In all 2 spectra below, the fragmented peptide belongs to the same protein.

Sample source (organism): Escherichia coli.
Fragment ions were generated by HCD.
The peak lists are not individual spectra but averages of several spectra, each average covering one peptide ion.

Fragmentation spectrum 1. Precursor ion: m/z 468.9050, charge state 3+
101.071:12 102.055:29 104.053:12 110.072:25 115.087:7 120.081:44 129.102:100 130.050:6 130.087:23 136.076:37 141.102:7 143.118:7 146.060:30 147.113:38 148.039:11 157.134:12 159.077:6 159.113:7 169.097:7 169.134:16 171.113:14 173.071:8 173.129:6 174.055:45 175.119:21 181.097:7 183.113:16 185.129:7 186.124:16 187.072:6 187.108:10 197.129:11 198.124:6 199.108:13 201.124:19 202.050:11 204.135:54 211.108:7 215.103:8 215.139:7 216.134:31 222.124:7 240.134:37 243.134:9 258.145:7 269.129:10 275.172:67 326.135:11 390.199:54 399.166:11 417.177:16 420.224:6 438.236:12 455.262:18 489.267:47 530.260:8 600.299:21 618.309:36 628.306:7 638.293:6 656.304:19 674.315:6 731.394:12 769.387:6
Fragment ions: [(129.102, "y1-H2O"), (275.172, "y3"), (390.199, "y4"), (204.135, "y2"), (489.267, "y5"), (147.113, "y1"), (240.134, "b2-H2O"), (618.309, "y6"), (102.055, "a1"), (130.087, "y1-NH3"), (600.299, "y6-H2O"), (656.304, "b5-H2O"), (417.177, "PTW(+31.99) internal"), (186.124, "y2-H2O"), (171.113, "PT-CO internal"), (199.108, "PT internal"), (731.394, "y7"), (438.236, "b4-H2O"), (399.166, "PTW(+31.99)-H2O internal"), (187.108, "y2-NH3"), (243.134, "LE internal"), (530.260, "PTW(+31.99)L internal"), (215.103, "VD internal"), (215.139, "LE-CO internal"), (169.097, "b3-H2O 2+"), (258.145, "b2"), (181.097, "PT-H2O internal"), (187.072, "DA internal"), (769.387, "b6-H2O"), (674.315, "b5"), (159.077, "DA-CO internal")]
Potential peptides: {"EKPTW(+31.99)LEVDAGK": "99%"}

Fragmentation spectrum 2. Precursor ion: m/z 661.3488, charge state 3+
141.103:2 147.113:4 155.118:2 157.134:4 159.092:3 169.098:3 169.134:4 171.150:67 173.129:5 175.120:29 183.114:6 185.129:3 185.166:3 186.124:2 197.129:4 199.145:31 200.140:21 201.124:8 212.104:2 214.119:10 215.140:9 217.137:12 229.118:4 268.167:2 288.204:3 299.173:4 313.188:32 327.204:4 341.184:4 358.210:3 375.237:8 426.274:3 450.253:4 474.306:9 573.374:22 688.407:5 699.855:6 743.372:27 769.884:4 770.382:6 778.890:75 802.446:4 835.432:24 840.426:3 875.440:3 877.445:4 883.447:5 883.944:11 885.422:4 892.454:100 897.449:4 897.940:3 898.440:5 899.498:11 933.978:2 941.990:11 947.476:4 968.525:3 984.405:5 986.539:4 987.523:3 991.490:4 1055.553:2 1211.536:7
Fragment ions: [(892.454, "y16 2+"), (778.890, "y14 2+"), (171.150, "a2"), (313.188, "b3"), (199.145, "b2"), (175.120, "y1"), (743.372, "y13 2+"), (835.432, "y15 2+"), (573.374, "y5"), (883.944, "y16-NH3 2+"), (941.990, "y17 2+"), (214.119, "VN internal"), (474.306, "y4"), (201.124, "SI internal"), (375.237, "y3"), (770.382, "y14-NH3 2+"), (699.855, "y12 2+"), (183.114, "SI-H2O internal"), (883.447, "y16-H2O 2+"), (173.129, "SI-CO internal"), (327.204, "VNI internal"), (991.490, "y9-NH3"), (769.884, "y14-H2O 2+"), (157.134, "IA-CO internal"), (299.173, "NIA internal"), (288.204, "y2"), (185.129, "IA internal"), (426.274, "b4"), (358.210, "y3-NH3"), (186.124, "VN-CO internal"), (212.104, "PN internal")]
Potential peptides: {"VVNIASYQVSPNDVVSIR + a sodium ion in place of a proton (+21.982 Da) (site open)": "99%"}

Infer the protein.
Small ribosomal subunit protein uS4 (rpsD, P0A7V8).

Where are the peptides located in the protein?
VVNIASYQVSPNDVVSIR (129-146), EKPTWLEVDAGK (166-177).

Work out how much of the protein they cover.
30 of 206 residues covered (15%).